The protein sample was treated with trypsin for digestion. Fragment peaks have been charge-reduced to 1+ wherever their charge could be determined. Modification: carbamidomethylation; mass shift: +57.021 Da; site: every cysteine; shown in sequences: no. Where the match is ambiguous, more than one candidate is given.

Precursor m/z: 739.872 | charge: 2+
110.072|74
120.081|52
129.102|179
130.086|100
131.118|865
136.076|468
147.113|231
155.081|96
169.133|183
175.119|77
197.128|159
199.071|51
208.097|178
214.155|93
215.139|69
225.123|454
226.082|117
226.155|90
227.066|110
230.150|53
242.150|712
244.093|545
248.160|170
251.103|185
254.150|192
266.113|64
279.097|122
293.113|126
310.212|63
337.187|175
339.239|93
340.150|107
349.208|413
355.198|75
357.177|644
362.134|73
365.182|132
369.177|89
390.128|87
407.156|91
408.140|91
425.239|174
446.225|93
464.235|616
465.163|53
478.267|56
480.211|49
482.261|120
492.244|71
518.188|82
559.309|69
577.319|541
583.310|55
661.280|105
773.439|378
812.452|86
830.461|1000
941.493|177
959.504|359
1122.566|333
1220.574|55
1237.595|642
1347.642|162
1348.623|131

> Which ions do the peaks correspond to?
147.113  y1 +K
248.160  y2 +T
349.208  y3 +T
464.235  y4 +D
577.319  y5 +I
773.439  y7 +PV
830.461  y8 +G
959.504  y9 +E
1122.566  y10 +Y
1237.595  y11 +D
242.150  b2 +IQ
357.177  b3 +D
129.102  y1-H2O
130.086  y1-NH3
230.150  y2-H2O
446.225  y4-H2O
559.309  y5-H2O
812.452  y8-H2O
941.493  y9-H2O
1220.574  y11-NH3
1347.642  y12-H2O
1348.623  y12-NH3
225.123  b2-NH3
340.150  b3-NH3
214.155  a2
155.081  internal-GP
169.133  internal-PV-CO
197.128  internal-PV
244.093  internal-QD
251.103  internal-DY-CO
254.150  internal-GPV
279.097  internal-DY
293.113  internal-YE
310.212  internal-PVI
390.128  internal-DYE-H2O
407.156  internal-QDY
408.140  internal-DYE
425.239  internal-PVID
465.163  internal-DYEG
136.076  Imm-Y

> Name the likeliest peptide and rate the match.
{"IQDYEGPVIDTTK": "99%"}

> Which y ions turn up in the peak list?
y1, y2, y3, y4, y5, y7, y8, y9, y10 and y11.

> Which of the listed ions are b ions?
b2 and b3.

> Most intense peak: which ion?
Peak m/z 830.461 -> y8: the last 8 residues (GPVIDTTK), charge 1+.

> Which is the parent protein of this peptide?
SFRICE_014571 (SFRICE_014571, A0A2H1V7T9, Spodoptera frugiperda), residues 245 to 257.